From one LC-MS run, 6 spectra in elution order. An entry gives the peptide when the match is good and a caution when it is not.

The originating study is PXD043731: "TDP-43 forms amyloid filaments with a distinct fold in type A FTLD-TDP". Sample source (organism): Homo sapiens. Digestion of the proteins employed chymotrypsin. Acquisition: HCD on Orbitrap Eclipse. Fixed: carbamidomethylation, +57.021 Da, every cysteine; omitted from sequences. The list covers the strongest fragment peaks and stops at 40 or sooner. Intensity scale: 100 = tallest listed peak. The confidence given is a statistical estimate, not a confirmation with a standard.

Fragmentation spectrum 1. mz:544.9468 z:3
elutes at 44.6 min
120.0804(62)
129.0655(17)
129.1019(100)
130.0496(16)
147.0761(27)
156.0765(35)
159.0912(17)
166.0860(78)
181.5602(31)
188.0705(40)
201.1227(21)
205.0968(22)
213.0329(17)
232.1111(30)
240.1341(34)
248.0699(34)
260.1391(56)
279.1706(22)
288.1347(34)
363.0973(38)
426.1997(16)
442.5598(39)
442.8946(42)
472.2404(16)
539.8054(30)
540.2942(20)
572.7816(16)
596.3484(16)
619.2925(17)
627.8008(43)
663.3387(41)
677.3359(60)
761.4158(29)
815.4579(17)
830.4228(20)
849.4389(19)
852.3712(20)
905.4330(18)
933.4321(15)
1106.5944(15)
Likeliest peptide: SCDLEKHAKGQVLF with an M+1 precursor
How sure: 90%
Alternatives: n/a
Labelled peaks: imm. F 120.0804, y1 166.0860, b2 248.0699, y2 279.1706, b3 363.0973, b11-17(2+) 619.2925, b11(2+) 627.8008, b12(2+) 677.3359, b7-18 852.3712

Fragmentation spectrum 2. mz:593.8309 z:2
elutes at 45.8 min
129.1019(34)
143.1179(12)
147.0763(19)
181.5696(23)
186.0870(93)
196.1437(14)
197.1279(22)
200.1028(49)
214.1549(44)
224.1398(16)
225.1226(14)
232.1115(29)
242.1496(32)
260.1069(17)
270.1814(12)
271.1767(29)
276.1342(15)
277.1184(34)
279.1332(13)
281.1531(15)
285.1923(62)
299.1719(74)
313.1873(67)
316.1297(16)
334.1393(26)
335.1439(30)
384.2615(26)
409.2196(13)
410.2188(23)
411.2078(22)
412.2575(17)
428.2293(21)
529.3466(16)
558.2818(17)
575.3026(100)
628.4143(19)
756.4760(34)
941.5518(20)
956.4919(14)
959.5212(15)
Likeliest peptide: SSAGQQVARAVL
How sure: 90%
Alternatives: n/a
Labelled peaks: a2 147.0763, y5 529.3466, y6 628.4143, y7 756.4760, y9 941.5518, b10 956.4919

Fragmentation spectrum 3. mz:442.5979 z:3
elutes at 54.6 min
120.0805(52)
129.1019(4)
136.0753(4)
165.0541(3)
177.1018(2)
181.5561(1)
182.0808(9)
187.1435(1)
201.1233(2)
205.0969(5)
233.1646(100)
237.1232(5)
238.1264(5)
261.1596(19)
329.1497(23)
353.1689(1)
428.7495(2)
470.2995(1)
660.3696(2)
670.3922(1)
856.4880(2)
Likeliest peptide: DLKLPVEDKIR
How sure: 60%
Alternatives: n/a
Labelled peaks: a2 201.1233, y7(2+) 428.7495, b4 470.2995, y5 660.3696, y7 856.4880

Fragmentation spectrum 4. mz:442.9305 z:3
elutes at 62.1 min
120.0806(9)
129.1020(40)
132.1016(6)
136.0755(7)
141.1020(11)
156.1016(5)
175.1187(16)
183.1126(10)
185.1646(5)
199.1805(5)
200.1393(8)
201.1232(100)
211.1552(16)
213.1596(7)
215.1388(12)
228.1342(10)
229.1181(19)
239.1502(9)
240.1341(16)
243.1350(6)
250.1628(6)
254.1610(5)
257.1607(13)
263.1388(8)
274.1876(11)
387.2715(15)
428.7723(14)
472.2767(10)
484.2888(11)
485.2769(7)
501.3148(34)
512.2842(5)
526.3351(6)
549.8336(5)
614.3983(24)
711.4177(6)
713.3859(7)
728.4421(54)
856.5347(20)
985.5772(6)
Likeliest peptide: DLLEKNINIVR
How sure: 99%
Alternatives: n/a
Labelled peaks: y1 175.1187, int. IV-28 185.1646, int. NI-28 200.1393, a2 201.1232, int. IV 213.1596, int. LE-28 215.1388, int. NI 228.1342, b2 229.1181, int. LE 243.1350, y2-17 257.1607, y2 274.1876, y3 387.2715, y7(2+) 428.7723, y4-17 484.2888, y4 501.3148, y9(2+) 549.8336, y5 614.3983, y6-17 711.4177, b6 713.3859, y6 728.4421, y7 856.5347, y8 985.5772

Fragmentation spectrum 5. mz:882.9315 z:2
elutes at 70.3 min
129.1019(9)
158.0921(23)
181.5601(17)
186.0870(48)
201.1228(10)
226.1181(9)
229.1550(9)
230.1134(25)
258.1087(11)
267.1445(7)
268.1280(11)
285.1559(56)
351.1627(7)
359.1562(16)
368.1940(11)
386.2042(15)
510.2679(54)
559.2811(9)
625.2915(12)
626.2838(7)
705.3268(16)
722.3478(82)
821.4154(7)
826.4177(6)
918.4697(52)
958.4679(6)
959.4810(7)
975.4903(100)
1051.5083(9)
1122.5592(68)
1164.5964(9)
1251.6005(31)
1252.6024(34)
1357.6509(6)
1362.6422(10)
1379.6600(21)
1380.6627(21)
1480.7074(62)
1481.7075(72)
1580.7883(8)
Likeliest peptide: NAVTQEFGPVPDTARY
How sure: 99%
Alternatives: n/a
Labelled peaks: a2 158.0921, b2 186.0870, int. VT 201.1228, int. TQ 230.1134, int. QE 258.1087, b3-18 267.1445, b3-17 268.1280, b3 285.1559, int. TQE 359.1562, b4-18 368.1940, b4 386.2042, y4 510.2679, y5 625.2915, b6-17 626.2838, y6-17 705.3268, y6 722.3478, y7 821.4154, y8 918.4697, y9-17 958.4679, y9 975.4903, y10 1122.5592, y11 1251.6005, y11 isotope 1252.6024, y12-17 1362.6422, y12 1379.6600, y12 isotope 1380.6627, y13 1480.7074, y13 isotope 1481.7075

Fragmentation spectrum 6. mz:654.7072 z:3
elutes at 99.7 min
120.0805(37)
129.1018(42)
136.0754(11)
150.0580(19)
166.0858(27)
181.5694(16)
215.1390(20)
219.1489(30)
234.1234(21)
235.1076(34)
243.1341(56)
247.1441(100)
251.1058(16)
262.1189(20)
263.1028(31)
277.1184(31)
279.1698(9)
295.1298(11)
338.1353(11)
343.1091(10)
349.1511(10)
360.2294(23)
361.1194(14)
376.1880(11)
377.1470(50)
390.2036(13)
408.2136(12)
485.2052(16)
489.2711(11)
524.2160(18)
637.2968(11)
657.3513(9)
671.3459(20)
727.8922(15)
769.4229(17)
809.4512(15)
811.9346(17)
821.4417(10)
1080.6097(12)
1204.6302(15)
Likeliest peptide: KADLINNLGTIAKSGTKAF
How sure: 60%
Alternatives: n/a
Labelled peaks: imm. F 120.0805, y1 166.0858, b7 769.4229, y8 809.4512, y11 1080.6097